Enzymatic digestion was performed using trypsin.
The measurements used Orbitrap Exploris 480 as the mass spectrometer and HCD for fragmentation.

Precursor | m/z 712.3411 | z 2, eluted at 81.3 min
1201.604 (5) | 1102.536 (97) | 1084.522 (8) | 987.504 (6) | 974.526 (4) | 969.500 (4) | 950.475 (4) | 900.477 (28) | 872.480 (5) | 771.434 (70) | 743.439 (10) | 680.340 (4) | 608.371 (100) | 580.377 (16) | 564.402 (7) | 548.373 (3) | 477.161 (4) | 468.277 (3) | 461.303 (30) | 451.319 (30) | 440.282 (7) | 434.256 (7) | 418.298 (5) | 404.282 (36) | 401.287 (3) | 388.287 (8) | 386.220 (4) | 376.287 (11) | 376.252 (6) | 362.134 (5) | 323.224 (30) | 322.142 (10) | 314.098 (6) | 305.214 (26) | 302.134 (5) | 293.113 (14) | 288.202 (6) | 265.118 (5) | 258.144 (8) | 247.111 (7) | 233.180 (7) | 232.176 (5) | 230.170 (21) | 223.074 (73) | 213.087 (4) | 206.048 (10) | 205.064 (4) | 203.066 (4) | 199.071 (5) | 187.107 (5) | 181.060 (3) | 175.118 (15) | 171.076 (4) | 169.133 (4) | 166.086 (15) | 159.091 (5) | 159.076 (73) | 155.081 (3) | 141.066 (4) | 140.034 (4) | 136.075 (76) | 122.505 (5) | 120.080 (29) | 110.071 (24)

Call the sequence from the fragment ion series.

The precursor has m/z 712.3411 and charge 2+, which gives a neutral mass of 1422.668 Da.

b series from the N-terminal end, starting value H+ (1.007):
b1 404.282: +403.275 = V with the terminal +304.21
b2 461.303: +57.021 = G
b3 608.371: +147.068 = F
b4 771.434: +163.063 = Y
b5 900.477: +129.043 = E
b6 987.504: +87.027 = S
b7 1102.536: +115.032 = D
b8 1201.604: +99.068 = V
Delta mass, final b ion to full peptide (MH+ minus water): 204.06 = possibly G + M(+15.99) (order not shown)

Putting the steps together: [TMTpro]-VGFYESDV[gap 204.06]. This is not a full sequence.

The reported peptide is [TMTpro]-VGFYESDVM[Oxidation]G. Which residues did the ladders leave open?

M[Oxidation]G accounts for the 204.06 gap (calc. 204.057).
Calculated mass 1422.666 Da; observed 1422.668 Da.

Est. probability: 0.99
Identified fragments: 223.074 is y2 | 322.142 is y3 | 404.282 is b1 | 461.303 is b2 | 608.371 is b3 | 771.434 is b4 | 900.477 is b5 | 987.504 is b6 | 1102.536 is b7 | 1201.604 is b8 | 159.076 is y2-CH4SO | 205.064 is y2-H2O | 258.144 is y3-CH4SO | 969.500 is b6-H2O | 1084.522 is b7-H2O | 376.287 is a1 | 580.377 is a3 | 743.439 is a4 | 872.480 is a5 | 680.340 is precursor-CH4SO++ | 203.066 is int(SD) | 247.111 is int(VM[Oxidation]) | 265.118 is int(YE-CO) | 293.113 is int(YE) | 302.134 is int(SDV) | 362.134 is int(DVM[Oxidation]) | 120.080 is F immonium | 136.075 is Y immonium | 305.214 is cleaved tag